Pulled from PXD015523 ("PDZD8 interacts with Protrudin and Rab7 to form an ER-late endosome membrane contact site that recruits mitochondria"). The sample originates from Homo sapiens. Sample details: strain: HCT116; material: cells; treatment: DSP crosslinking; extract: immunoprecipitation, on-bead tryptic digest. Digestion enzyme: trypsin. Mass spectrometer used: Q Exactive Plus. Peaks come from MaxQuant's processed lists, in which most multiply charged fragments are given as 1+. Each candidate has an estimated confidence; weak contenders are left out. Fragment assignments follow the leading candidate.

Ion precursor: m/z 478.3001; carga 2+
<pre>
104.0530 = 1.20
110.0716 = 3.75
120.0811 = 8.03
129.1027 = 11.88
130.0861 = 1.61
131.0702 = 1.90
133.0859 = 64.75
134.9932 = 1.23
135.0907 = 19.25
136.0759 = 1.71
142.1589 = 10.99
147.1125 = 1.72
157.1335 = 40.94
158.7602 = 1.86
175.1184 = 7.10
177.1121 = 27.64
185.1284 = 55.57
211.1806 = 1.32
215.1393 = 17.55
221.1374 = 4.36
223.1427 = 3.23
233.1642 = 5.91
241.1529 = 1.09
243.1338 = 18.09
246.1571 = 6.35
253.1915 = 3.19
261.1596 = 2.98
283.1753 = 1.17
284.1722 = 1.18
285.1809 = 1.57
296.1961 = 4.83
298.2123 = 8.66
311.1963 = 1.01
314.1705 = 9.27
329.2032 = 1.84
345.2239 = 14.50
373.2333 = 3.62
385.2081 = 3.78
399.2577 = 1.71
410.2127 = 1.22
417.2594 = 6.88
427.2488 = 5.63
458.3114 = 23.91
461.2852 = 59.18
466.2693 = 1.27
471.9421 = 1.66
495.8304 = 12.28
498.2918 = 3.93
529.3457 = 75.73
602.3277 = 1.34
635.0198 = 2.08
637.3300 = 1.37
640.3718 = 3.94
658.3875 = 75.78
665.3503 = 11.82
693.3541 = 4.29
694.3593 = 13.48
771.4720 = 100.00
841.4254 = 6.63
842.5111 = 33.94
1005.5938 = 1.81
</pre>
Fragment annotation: a2 157.13, y1 175.12, b2 185.13, internal LE-28 215.14, internal LE 243.13, y2 246.16, b3 298.21, internal ALE 314.17, y3 345.22, internal ALEA 385.21, y4 458.31, b5 498.29, y5 529.35, y6-18 640.37, y6 658.39, y7 771.47, y8 842.51
Best hit: LALEALVAR
Confidence: secure
Mods: none
Precursor error: -0.6 ppm
Bonds covered: 8 of 8
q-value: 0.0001
Source protein: Protein FAM83G (FAM83G, A6ND36)
Protein positions: 33-41
Protein's organism: Homo sapiens